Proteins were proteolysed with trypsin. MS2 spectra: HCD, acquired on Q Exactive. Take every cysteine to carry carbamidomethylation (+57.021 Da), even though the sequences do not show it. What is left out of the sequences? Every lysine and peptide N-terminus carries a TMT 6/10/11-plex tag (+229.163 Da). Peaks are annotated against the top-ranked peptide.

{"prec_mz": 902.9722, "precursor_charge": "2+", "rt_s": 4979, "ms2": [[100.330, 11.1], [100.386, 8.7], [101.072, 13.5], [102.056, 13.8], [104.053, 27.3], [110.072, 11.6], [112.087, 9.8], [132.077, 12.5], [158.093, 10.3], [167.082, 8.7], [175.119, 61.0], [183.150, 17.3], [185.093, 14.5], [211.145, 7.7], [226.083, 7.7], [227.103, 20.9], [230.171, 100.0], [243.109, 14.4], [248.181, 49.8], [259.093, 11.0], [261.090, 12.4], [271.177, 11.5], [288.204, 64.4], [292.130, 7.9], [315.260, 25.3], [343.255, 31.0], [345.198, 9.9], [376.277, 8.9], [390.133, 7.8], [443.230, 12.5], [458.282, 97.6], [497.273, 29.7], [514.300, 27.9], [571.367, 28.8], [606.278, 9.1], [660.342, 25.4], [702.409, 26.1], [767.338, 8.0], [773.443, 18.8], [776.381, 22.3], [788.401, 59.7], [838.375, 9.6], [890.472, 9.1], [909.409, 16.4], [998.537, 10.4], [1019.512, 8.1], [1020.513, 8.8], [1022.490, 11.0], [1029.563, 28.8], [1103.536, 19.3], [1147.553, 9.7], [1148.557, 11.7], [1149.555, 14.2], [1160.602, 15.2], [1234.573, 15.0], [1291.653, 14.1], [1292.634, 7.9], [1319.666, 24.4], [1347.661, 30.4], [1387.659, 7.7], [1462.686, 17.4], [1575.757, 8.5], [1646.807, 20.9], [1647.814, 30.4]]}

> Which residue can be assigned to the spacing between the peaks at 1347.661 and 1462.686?
The two peaks differ by 115.025; this matches aspartate (D), residue mass 115.027.

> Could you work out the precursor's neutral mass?
1803.930 Da, which is the difference m/z − 1.00728 multiplied by 2.

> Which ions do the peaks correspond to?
[(101.072, "imm(Q)"), (102.056, "imm(E)"), (104.053, "imm(M)"), (112.087, "imm(R-17)"), (158.093, "y1-17"), (175.119, "y1"), (227.103, "internal PE"), (230.171, "whole tag"), (271.177, "y2-17"), (288.204, "y2"), (315.260, "a1"), (343.255, "b1"), (458.282, "b2"), (497.273, "y4-17"), (514.300, "y4"), (571.367, "b3"), (702.409, "b4"), (773.443, "b5"), (776.381, "y6"), (1029.563, "b7"), (1103.536, "y9"), (1160.602, "b8"), (1234.573, "y10"), (1291.653, "b9"), (1347.661, "y11"), (1462.686, "y12")]

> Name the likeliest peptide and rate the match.
LDLMAQQMMPEIR
Assignment confidence: 99%

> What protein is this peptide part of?
ATPase H+ transporting V1 subunit E1b (atp6v1e1b, A0A669F2E2), residues 255 to 267.